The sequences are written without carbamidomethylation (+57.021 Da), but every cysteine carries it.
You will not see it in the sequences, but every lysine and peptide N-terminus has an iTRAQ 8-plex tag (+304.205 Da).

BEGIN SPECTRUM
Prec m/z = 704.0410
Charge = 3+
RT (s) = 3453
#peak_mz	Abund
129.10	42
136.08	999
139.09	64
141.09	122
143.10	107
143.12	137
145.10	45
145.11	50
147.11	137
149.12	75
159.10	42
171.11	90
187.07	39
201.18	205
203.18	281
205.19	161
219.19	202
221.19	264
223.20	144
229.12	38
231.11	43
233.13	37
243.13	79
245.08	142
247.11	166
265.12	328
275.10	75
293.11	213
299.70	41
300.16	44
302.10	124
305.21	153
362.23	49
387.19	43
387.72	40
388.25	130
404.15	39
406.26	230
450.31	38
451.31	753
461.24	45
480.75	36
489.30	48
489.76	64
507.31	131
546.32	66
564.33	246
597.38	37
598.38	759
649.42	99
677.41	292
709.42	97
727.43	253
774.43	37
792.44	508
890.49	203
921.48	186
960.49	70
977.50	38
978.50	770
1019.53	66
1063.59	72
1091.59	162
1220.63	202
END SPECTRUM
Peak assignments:
  451.31 y1+ +K
  598.38 y2+ +F
  299.70 y2++
  727.43 y3+ +E
  890.49 y4+ +Y
  1019.53 y5+ +E
  406.26 b1+ +T
  507.31 b2+ +T
  564.33 b3+ +G
  677.41 b4+ +L
  792.44 b5+ +D
  921.48 b6+ +E
  978.50 b7+ +G
  1091.59 b8+ +L
  1220.63 b9+ +E
  709.42 y3-H2O+
  489.30 b2-H2O+
  546.32 b3-H2O+
  774.43 b5-H2O+
  960.49 b7-H2O+
  649.42 a4+
  1063.59 a8+
  143.12 internal-GL-CO
  171.11 internal-GL
  187.07 internal-EG
  229.12 internal-LD
  243.13 internal-LE
  245.08 internal-DE
  265.12 internal-EY-CO
  275.10 internal-EY-H2O
  293.11 internal-EY
  300.16 internal-EGL
  302.10 internal-DEG
  387.19 internal-TGLD
  136.08 Imm-Y
Candidates:
1. TTGLDEGLEYEFK - 0.99
Mods: only the fixed ones
Molecular formula: C81[13C]14H148N20[15N]2O31
Monoisotopic mass: 2109.1091 Da
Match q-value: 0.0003

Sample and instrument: The sample under study is from Sus scrofa domesticus. Sample details: run type: fraction series; strain: Duroc x Landrace x Large White crossbred; material: longissimus dorsi skeletal muscle; multiplexed diets: control (1.31% lysine), lysine deficiency (0.83% lysine), lysine rescue, pooled reference; fraction: 8. Proteolysis was carried out with trypsin. The spectra come from Orbitrap Fusion, and fragmentation was by HCD.